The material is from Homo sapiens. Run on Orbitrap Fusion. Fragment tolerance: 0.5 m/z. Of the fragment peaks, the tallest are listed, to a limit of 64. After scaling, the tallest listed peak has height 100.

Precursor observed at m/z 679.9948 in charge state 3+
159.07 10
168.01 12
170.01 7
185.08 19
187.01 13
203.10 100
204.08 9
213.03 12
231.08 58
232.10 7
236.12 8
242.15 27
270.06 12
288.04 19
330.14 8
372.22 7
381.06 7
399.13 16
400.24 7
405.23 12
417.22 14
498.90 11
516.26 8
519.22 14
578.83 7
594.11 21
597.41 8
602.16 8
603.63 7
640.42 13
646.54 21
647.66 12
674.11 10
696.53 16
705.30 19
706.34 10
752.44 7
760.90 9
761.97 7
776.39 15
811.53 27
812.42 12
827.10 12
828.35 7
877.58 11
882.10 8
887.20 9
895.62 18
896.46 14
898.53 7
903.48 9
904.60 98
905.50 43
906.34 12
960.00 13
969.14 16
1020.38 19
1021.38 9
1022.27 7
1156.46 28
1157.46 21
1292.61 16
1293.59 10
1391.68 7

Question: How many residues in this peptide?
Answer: It contains 18 residues.

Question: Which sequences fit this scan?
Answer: TEGETEVK[Label:13C(6)15N(2)]K[Label:13C(6)15N(2)]DEAGENYSK[Label:13C(6)15N(2)] [near certain]

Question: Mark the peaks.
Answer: 203.10: a_2, 904.60: y_16++, 231.08: b_2, 1156.46: y_10, 811.53: y_14++, 242.15: y_2, 646.54: y_17+++ or y_11++, 1157.46: y_10 isotope, 705.30: y_6, 288.04: b_3, 1020.38: y_9, 895.62: y_16-H2O++, 1292.61: y_11, 399.13: b_4-H2O, 696.53: y_12++, 969.14: y_17++, 776.39: y_7, 519.22: y_4, 417.22: b_4, 960.00: y_17-H2O++, 270.06: b_3-H2O, 213.03: b_2-H2O, 405.23: y_3, 706.34: y_6 isotope, 674.11: parent-H2O+++, 1293.59: y_11 isotope, 1021.38: y_9 isotope, 578.83: y_10++, 603.63: y_16+++, 1391.68: y_12

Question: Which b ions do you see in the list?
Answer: b2, b3 and b4.

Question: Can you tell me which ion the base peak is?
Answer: m/z 203.10, ion a_2, the first 2 residues (TE), charge 1+, minus CO.

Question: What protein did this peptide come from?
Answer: Spermatid perinuclear RNA-binding protein (STRBP, Q96SI9), residues 58 to 75.